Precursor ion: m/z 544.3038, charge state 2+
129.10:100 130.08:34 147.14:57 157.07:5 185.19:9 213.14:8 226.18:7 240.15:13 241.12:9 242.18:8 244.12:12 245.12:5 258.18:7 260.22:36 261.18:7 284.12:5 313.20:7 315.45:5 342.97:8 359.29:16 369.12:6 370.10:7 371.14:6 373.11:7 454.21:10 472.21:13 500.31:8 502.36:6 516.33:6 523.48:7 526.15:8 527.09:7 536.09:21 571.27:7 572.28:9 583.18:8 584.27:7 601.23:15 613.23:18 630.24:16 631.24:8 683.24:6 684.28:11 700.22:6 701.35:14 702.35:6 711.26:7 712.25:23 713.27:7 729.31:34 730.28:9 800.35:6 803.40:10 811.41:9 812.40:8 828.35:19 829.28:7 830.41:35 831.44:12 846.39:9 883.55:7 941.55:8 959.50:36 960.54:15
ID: no confident match
Measured neutral mass: 1086.593 Da

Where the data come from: Source organism: Mus musculus. The sample: material: endothelial cells. Recorded on Orbitrap Fusion Lumos. Expect fragment mass errors of up to 0.5 m/z.